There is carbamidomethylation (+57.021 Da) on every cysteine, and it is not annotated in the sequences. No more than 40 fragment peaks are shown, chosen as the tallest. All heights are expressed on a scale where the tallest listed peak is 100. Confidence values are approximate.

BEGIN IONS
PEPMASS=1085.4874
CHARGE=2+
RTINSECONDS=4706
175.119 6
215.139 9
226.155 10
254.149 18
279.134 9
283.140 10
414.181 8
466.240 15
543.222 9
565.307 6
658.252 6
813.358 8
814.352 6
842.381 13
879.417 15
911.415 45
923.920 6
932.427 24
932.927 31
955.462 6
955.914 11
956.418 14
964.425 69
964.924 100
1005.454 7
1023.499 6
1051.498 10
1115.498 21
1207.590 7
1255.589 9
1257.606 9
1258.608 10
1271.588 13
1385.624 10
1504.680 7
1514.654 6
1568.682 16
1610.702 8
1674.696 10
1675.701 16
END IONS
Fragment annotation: 175.119 (y1 +R), 466.240 (y4 +GSF), 565.307 (y5 +V), 842.381 (y7 +NM(diox)), 955.462 (y8 +I), 1115.498 (y9 +C), 1271.588 (y11 +GV), 1385.624 (y12 +N), 1514.654 (y13 +E), 1674.696 (y14 +C), 964.425 (y17 2+ +PGV), 956.418 (b9), 955.914 (y17-NH3 2+), 215.139 (a2), 254.149 (int PGV), 414.181 (int PGVC), 543.222 (int PGVCE), 964.924 (y17 2+ isotope), 1675.701 (y14 isotope)
Candidates:
1. EIPGVCENGVCINM(diox)VGSFR, probability 90%
Modified residues: dioxidation on M14
Chemical formula: C89H144N26O31S3
Calculated monoisotopic mass: 2168.9653 Da
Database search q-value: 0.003
Protein's organism: Homo sapiens
Measured neutral mass: 2168.960 Da

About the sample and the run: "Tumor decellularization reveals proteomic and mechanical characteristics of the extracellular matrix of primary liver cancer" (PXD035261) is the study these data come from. Organism: Homo sapiens. Digestion enzyme: trypsin. The mass spectrometer used was Orbitrap Fusion Lumos, with HCD as the fragmentation method.